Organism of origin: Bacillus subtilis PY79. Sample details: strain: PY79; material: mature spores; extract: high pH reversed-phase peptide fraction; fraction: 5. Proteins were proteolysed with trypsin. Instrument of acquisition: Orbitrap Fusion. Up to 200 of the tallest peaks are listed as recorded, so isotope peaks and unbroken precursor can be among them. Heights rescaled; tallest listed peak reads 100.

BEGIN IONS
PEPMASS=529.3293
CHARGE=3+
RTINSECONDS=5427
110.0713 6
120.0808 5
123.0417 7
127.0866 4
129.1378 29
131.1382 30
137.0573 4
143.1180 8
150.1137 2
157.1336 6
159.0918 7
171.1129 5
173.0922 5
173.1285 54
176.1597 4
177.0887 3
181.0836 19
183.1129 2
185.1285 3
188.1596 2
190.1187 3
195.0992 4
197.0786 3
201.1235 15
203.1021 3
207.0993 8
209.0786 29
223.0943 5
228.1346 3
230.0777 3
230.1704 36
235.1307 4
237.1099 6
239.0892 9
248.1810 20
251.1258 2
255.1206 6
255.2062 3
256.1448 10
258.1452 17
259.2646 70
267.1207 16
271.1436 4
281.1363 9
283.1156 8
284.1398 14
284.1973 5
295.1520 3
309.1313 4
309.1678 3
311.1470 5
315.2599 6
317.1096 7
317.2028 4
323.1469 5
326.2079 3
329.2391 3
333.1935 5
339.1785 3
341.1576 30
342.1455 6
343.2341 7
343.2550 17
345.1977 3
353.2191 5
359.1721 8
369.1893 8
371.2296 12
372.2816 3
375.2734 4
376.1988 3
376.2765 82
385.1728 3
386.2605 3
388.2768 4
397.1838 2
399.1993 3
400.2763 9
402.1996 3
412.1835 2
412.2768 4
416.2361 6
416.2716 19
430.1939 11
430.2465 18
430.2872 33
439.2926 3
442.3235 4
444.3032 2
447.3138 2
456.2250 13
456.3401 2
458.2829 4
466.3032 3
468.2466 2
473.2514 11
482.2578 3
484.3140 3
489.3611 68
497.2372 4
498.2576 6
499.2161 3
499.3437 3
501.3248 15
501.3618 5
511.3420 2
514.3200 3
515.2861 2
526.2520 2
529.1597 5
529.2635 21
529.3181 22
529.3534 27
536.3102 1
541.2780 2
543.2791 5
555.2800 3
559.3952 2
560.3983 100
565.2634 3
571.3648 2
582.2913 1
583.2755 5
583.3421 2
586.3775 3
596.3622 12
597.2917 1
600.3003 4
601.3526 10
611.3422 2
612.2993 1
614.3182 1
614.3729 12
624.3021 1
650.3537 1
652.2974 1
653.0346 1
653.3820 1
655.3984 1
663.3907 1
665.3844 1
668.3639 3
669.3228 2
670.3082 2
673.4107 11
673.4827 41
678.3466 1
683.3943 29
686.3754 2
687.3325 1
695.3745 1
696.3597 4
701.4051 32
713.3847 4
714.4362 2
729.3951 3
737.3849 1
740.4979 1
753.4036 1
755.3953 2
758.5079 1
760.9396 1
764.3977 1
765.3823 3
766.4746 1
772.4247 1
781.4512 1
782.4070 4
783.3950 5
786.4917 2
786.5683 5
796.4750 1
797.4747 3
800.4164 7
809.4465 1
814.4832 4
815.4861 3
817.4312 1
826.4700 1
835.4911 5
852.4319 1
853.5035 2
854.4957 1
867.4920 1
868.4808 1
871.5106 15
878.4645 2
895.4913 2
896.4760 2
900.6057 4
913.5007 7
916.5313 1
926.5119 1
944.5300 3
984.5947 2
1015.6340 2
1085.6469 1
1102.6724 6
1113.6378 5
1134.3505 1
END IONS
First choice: SIGLISDNLLALK(tmt) [confident, 99%]
PTMs: a TMT 6/10/11-plex tag on K13 | Precursor mass error: +0.5 ppm | Bond coverage: 11 of 12 | Protein: Uncharacterized FAD-linked oxidoreductase YvdP (yvdP, O06997) | Precursor neutral mass: 1584.966 Da | Residues whose order the peaks leave open: S1-I2
Ions assigned: y(1) +K(tmt) = 376.28 | y(2) +L = 489.36 | y(3) +A = 560.40 | y(4) +L = 673.48 | y(5) +L = 786.57 | y(6) +N = 900.61 | y(7) +D = 1015.63 | y(8) +S = 1102.67 | b(2) +SI = 201.12 | b(3) +G = 258.15 | b(4) +L = 371.23 | b(5) +I = 484.31 | b(7) +SD = 686.38 | b(8) +N = 800.42 | b(9) +L = 913.50 | y(8)-17 = 1085.65 | b(2)-18 = 183.11 | b(4)-18 = 353.22 | b(5)-18 = 466.30 | b(7)-18 = 668.36 | b(8)-18 = 782.41 | b(8)-17 = 783.40 | b(9)-18 = 895.49 | b(9)-17 = 896.48 | a(2) = 173.13 | a(4) = 343.23 | a(8) = 772.42 | internal IGL = 284.20 | internal SDN = 317.11 | internal ISDN = 430.19 | whole tag = 230.17 | reporter = 129.14 | reporter = 131.14